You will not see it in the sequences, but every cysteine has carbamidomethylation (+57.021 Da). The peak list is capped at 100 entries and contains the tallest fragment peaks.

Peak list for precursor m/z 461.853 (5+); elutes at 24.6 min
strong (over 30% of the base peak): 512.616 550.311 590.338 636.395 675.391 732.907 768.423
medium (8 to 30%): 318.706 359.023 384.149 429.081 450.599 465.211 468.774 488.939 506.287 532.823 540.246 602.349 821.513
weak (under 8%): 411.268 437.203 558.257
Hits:
- EGQSVGVIADGIDKN(+0.98)GKPHKVR (very strong, 98%)
Calculated monoisotopic mass: 2304.2186 Da
Intensity explained: 89%
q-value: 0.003
Neutral mass: 2304.229 Da
Order taken from the database: E1-V5, G11-I12, G16-K17, P18-R22
Ion assignments: y5²⁺ (318.706), b4-H2O (384.149), y7²⁺ (411.268), y12³⁺ (450.599), y8²⁺ (468.774), y13³⁺ (488.939), y14³⁺ (512.616), y9²⁺ (532.823), b6-H2O (540.246), y15³⁺ (550.311), b6 (558.257), y10²⁺ (590.338), y17³⁺ (602.349), y5 (636.395), y12²⁺ (675.391), y13²⁺ (732.907), y14²⁺ (768.423), y7 (821.513)

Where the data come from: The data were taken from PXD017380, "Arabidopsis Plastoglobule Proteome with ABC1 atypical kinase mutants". The specimen is from Arabidopsis thaliana. Sample conditions: strain: Col-0; time: 2.5 weeks growth; medium: soil, 16 hour photoperiod. Digestion was done with trypsin. Tandem mass spectra were obtained on Q Exactive.